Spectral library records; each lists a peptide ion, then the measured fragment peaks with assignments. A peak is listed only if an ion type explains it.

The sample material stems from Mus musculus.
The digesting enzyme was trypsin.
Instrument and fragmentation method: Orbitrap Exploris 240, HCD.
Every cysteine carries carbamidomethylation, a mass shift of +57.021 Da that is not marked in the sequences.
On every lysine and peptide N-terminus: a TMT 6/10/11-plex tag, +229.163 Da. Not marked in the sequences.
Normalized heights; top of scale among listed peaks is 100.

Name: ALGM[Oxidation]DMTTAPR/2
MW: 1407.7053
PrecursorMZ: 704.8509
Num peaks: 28
112.085 4 imm. R-NH3
158.090 2 y1-NH3
175.116 10 y1
230.167 44 tag ion
255.141 19 y2-NH3
272.168 9 y2
273.208 12 a1
301.202 15 b1
326.178 3 y3-NH3
343.203 4 y3
386.291 4 a2
414.285 7 b2
444.249 6 y4
471.305 7 b3
528.270 2 y5-NH3
545.295 3 y5
554.343 3 b4-CH4SO
669.367 24 b5-CH4SO
672.850 100 precursor-CH4SO 2+
676.333 29 y6
733.363 5 b5
791.359 6 y7
800.404 5 b6-CH4SO
901.451 4 b7-CH4SO
931.415 11 y9-CH4SO
1002.498 5 b8-CH4SO
1044.497 13 y10-CH4SO
1073.532 4 b9-CH4SO
Probability correct: 99%

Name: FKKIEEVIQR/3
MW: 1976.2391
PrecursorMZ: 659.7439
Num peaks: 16
112.085 11 imm. R-NH3
120.079 30 imm. F
175.116 91 y1
230.166 100 tag ion
286.146 10 y2-NH3
303.173 9 y2
377.232 9 b1
515.321 24 y4
546.372 11 b3 2+
622.370 9 y8 2+
644.359 18 y5
667.434 14 b5 2+
731.953 74 b6 2+
773.402 10 y6
781.488 33 b7 2+
838.029 14 b8 2+
Probability correct: 99%

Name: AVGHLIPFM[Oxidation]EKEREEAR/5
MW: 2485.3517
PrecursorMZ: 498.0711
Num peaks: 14
110.070 100 imm. H
175.116 12 y1
230.167 43 tag ion
246.152 19 y2
297.677 69 b4 2+
301.203 14 b1
354.217 15 b5 2+
400.271 8 b2
457.290 94 b3
556.277 13 y11 3+
556.610 17 y11 3+ iso1
566.352 19 a4
594.347 63 b4
707.431 10 b5
Probability correct: 99%